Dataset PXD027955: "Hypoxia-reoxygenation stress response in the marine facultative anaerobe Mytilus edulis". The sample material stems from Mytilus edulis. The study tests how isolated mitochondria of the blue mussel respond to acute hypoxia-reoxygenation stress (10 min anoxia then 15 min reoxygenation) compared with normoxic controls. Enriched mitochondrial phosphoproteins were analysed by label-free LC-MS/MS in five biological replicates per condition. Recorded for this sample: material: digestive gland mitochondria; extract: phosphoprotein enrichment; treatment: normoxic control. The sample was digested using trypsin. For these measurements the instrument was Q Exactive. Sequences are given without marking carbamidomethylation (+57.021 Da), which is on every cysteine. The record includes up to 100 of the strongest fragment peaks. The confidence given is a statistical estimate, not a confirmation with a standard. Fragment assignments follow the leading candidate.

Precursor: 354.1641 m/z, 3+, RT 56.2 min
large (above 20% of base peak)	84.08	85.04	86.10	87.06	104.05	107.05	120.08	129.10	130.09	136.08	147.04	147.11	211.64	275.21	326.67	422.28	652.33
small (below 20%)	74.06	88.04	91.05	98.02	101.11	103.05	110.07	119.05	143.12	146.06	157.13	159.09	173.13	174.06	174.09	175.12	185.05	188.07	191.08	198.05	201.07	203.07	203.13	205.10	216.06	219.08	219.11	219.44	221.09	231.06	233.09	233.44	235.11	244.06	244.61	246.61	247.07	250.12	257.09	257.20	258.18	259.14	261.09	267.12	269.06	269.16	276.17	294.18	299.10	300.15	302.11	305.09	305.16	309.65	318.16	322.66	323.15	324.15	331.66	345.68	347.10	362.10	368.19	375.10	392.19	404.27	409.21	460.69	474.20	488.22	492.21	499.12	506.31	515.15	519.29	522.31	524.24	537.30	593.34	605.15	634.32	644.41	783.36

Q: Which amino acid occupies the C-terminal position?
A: Residue: lysine (K).

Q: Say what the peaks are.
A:
mz,ion
74.06,y1 2+
84.08,K-NH3 immonium
87.06,a1
88.04,D immonium
101.11,K immonium
104.05,M immonium
120.08,F immonium
129.10,y1-H2O
130.09,y1-NH3
136.08,Y immonium
147.11,y1
203.07,DD-CO internal
203.13,y3-NH3 2+
211.64,y3 2+
219.08,MD-CO internal
231.06,DD internal
247.07,MD internal
250.12,a2
257.20,y2-H2O
258.18,y2-NH3
261.09,b2-NH3
269.16,y4 2+
275.21,y2
276.17,FK internal
318.16,y5-NH3 2+
326.67,y5 2+
362.10,MDD internal
392.19,y6 2+
422.28,y3
519.29,y4-H2O
537.30,y4
634.32,y5-H2O
652.33,y5
783.36,y6

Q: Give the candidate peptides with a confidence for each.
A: NYMDDFKK 99%

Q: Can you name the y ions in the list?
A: y1, y2, y3, y4, y5 and y6.

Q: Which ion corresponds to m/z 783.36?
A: m/z 783.36, ion y6, the last 6 residues (MDDFKK), charge 1+.

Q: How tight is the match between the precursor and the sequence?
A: The theoretical value, m/z 354.1638, yields a relative error of +0.9 ppm.